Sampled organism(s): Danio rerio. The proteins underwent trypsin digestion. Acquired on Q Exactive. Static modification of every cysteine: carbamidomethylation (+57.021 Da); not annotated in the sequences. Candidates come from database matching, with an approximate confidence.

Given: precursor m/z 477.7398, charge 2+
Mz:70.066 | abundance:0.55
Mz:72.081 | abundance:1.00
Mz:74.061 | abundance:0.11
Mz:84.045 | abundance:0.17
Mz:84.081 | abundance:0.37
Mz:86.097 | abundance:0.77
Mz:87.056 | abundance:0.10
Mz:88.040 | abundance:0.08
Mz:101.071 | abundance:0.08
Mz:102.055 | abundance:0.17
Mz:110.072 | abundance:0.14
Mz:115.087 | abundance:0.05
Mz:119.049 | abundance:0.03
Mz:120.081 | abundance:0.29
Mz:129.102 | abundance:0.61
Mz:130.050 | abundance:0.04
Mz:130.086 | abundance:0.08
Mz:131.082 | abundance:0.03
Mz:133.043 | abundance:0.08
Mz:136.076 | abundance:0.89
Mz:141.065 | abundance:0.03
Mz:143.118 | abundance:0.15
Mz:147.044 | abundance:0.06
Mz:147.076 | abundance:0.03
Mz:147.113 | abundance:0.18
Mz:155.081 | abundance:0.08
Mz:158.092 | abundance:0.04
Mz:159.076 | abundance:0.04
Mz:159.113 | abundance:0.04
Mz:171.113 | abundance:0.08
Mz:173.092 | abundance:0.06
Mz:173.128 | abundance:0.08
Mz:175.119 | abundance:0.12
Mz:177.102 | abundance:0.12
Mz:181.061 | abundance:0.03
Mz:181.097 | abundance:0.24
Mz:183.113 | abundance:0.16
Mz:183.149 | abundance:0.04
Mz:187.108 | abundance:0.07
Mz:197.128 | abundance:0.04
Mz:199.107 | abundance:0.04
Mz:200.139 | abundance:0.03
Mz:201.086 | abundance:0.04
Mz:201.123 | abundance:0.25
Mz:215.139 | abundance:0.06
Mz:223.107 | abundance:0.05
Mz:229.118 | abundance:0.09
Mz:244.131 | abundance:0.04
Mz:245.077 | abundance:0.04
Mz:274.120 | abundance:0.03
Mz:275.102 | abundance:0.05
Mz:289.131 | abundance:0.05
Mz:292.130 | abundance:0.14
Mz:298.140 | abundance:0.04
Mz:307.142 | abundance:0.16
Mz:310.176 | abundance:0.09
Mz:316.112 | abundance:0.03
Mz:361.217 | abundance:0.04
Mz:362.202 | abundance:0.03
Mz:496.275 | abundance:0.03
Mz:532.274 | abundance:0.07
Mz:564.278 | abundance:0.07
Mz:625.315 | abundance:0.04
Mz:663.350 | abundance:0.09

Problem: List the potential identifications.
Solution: YQVGSICK
Est. probability: 0.90

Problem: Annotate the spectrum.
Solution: 72.081 (immonium V) | 136.076 (immonium Y) | 86.097 (immonium L/I) | 129.102 (y(1)-H2O) | 84.081 (immonium K-NH3) | 147.113 (y(1)) | 84.045 (immonium Q-NH3) | 307.142 (y(2)) | 292.130 (b(2)) | 663.350 (y(6)) | 130.086 (y(1)-NH3) | 101.071 (immonium Q) | 133.043 (immonium C(cam)) | 564.278 (y(5)) | 289.131 (y(2)-H2O) | 275.102 (b(2)-NH3) | 244.131 (internal VGS) | 274.120 (b(2)-H2O)

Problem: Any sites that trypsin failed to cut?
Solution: No.